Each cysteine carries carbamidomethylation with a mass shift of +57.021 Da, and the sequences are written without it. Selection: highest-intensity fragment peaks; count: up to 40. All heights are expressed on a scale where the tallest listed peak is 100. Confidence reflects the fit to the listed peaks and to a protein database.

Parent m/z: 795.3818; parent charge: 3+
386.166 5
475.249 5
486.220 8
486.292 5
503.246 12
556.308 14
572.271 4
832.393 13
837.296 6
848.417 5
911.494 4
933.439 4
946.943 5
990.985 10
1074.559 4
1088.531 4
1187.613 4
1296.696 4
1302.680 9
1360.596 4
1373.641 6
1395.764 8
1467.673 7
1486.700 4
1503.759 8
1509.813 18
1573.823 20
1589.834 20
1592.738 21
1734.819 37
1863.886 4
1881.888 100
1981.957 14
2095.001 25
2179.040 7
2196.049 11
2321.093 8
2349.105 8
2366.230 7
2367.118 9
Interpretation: STTNVFACSDRPTVIYSSNHK
P(correct): 0.90
Formula: C101H158N30O35S | Mass error: +0.4 ppm | Backbone bonds with an ion: 9 of 20 | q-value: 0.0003 | From protein: DNA damage-binding protein 1 (Ddb1, Q3U1J4) | Residues: 645-665 | Measured neutral mass: 2383.124 Da | Residues whose order the peaks leave open: S1-T2, S9-V14, I15-Y16, S17-K21
Peaks accounted for: b4-H2O (386.17); a5 (475.25); b5-NH3 (486.22); b5 (503.25); y5 (572.27); y14++ (832.39); y7 (848.42); y17++ (990.99); y13 (1503.76); y15 (1734.82); y16-H2O (1863.89); y16 (1881.89); y18 (2095.00); y19-NH3 (2179.04); y19 (2196.05)

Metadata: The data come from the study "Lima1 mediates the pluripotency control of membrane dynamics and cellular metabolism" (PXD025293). The biological source of the sample is Mus musculus. Sample details: treatment: proximity-dependent biotinylation of Lima1 interactors; extract: anti-biotin antibody enrichment of biotinylated peptides. Digest: trypsin. Source instrument: timsTOF Pro. Note that fragments of known charge are reported as if singly charged.